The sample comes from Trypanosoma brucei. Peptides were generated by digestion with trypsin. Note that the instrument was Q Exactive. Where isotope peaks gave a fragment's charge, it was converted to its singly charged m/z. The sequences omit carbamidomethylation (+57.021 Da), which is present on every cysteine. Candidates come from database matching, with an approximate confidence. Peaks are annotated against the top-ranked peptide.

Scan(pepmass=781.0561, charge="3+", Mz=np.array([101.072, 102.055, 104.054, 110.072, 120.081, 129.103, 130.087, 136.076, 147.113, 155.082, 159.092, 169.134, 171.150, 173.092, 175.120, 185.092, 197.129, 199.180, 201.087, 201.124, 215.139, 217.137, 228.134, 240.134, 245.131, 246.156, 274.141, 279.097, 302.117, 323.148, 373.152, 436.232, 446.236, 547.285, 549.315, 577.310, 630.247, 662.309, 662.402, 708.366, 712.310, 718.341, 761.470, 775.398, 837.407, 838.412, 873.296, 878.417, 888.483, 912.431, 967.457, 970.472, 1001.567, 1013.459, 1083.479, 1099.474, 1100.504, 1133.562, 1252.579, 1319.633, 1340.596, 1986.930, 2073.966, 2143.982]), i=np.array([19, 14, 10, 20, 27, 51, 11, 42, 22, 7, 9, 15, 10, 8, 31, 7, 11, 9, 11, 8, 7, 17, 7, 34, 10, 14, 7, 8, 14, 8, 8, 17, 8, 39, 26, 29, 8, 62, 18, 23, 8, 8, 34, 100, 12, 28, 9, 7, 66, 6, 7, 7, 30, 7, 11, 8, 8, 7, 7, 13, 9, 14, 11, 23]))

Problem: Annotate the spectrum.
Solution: 175.120 -> y(1) +R | 246.156 -> y(2) +A | 446.236 -> y(4) +AE | 547.285 -> y(5) +T | 274.141 -> y(5)++ | 662.309 -> y(6) +D | 775.398 -> y(7) +L | 888.483 -> y(8) +I | 1001.567 -> y(9) +L | 1986.930 -> y(17) | 1083.479 -> b(9) | 1340.596 -> b(11) +EQ | 323.148 -> y(6)-NH3++ | 436.232 -> y(8)-NH3++ | 240.134 -> b(2)-H2O | 708.366 -> b(6)-H2O | 837.407 -> b(7)-NH3 | 718.341 -> b(12)-H2O++ | 102.055 -> a(1) | 155.082 -> internal TA-H2O | 173.092 -> internal TA | 201.087 -> internal AE | 712.310 -> internal PELEQD | 101.072 -> imm. Q

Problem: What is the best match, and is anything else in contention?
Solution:
1) EKPELEQDNEQLILDTAEAR: 0.99